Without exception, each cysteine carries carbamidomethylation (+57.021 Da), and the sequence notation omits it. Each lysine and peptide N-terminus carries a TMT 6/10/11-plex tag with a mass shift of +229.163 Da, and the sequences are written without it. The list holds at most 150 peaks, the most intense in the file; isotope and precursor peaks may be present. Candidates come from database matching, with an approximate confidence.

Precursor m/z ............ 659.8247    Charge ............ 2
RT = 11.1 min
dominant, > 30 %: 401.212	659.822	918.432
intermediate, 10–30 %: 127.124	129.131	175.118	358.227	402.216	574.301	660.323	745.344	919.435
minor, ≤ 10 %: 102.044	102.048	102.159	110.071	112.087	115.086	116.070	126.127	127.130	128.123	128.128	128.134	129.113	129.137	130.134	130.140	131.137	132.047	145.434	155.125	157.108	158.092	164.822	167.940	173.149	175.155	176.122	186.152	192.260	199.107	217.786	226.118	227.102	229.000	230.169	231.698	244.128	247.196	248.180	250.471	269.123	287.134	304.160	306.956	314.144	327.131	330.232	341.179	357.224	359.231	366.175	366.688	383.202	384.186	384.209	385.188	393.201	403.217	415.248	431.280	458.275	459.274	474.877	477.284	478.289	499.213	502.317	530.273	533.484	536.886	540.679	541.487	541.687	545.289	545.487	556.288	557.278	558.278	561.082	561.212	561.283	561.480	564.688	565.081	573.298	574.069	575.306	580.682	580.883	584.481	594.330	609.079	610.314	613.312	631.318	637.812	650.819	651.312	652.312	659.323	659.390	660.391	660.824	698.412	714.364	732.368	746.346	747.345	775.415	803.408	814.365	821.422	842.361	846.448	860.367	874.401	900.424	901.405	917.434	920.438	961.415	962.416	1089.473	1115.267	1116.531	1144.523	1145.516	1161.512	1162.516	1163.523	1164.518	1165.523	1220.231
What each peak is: 401.212 is y3; 659.822 is precursor²⁺; 918.432 is b7; 574.301 is b3; 175.118 is y1; 660.323 is precursor²⁺ isotope; 745.344 is y7; 129.131 is reporter ion; 127.124 is reporter ion; 402.216 is y3 isotope; 358.227 is b1; 919.435 is b7 isotope; 127.130 is reporter ion; 126.127 is reporter ion; 128.134 is reporter ion; 384.186 is y3-NH3; 128.128 is reporter ion; 660.824 is precursor²⁺ 2nd isotope; 230.169 is tag ion; 459.274 is b2; 575.306 is b3 isotope; 383.202 is y3-H2O; 746.346 is y7 isotope; 330.232 is a1; 920.438 is b7 2nd isotope; 961.415 is y9; 227.102 is int PE; 651.312 is precursor-NH3²⁺; 803.408 is b6; 1144.523 is b9; 900.424 is b7-H2O; 650.819 is precursor-H2O²⁺; 860.367 is y8; 158.092 is y1-NH3; 112.087 is Imm-R-NH3; 732.368 is b5; 901.405 is b7-NH3; 557.278 is b3-NH3; 431.280 is a2; 199.107 is int PE-CO; 403.217 is y3 2nd isotope; 130.140 is reporter ion; 962.416 is y9 isotope; 287.134 is y2-NH3; 384.209 is y3-H2O isotope; 385.188 is y3-NH3 isotope; 842.361 is y8-H2O; 631.318 is b4; 775.415 is a6; 556.288 is b3-H2O; 129.137 is reporter ion; 304.160 is y2; 128.123 is reporter ion; 714.364 is b5-H2O; 499.213 is y4-NH3; 1116.531 is a9; 613.312 is b4-H2O; 359.231 is b1 isotope; 747.345 is y7 2nd isotope; 558.278 is b3-NH3 isotope; 157.108 is y1-H2O; 176.122 is y1 isotope; 131.137 is reporter ion; 129.113 is Imm-R; 130.134 is reporter ion
First choice: QTN[Deamidated]GTADPER 0.99
Intensity explained: 85% | Bonds covered: 9 of 9

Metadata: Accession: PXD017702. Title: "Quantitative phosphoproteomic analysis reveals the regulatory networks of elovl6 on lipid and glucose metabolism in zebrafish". The sample was obtained from Danio rerio. The study asks how loss of the fatty acid elongase elovl6 rewires lipid and glucose metabolism in zebrafish liver. Livers of wild-type and elovl6 knockout fish (three fish pooled per sample, three samples per genotype) were analysed by transcriptomics, TMT proteomics and TMT phosphoproteomics. These runs are high-pH fractions of one TMT-labelled, phosphopeptide-enriched pool holding both genotypes. Experimental condition: material: liver; extract: IMAC phosphopeptide enrichment; tmt mix: wild type and elovl6 knockout livers. The digestion used trypsin. The spectra come from Q Exactive Plus, and fragmentation was by HCD.